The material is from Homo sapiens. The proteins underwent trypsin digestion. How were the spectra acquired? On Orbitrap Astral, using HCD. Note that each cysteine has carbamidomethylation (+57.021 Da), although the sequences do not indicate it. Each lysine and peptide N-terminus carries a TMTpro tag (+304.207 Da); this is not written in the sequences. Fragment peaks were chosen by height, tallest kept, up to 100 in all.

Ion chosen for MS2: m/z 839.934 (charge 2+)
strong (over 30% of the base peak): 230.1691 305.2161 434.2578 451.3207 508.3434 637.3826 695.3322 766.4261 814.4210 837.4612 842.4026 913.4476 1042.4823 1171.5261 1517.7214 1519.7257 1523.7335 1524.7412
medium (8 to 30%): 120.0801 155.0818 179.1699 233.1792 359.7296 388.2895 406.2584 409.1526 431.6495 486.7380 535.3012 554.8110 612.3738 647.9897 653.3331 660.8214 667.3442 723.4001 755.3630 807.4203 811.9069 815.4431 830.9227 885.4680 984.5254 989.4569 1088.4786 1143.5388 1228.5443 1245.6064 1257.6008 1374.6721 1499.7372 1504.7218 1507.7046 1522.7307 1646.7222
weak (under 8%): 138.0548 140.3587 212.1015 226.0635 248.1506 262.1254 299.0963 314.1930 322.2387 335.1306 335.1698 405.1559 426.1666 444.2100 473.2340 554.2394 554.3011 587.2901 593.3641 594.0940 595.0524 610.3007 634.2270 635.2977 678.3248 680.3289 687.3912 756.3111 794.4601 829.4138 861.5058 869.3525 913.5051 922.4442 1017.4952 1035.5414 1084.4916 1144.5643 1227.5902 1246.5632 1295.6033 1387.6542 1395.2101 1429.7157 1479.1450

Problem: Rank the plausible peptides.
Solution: ETCFAEEGK (confident)

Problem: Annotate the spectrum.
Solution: 434.2578 b1, 508.3434 y2, 766.4261 y4, 451.3207 y1, 837.4612 y5, 842.4026 b4, 913.4476 b5, 695.3322 b3, 637.3826 y3, 305.2161 tag ion, 1042.4823 b6, 1171.5261 b7, 120.0801 imm(F), 667.3442 a3, 406.2584 a1, 1245.6064 y8, 984.5254 y6, 409.1526 internal-TCF, 830.9227 parent-H2O++, 535.3012 b2, 1228.5443 b8, 1227.5902 y8-H2O, 1144.5643 y7

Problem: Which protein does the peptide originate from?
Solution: Albumin (ALB, P02768), residues 589 to 597.

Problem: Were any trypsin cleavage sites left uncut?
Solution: Missed sites: 0.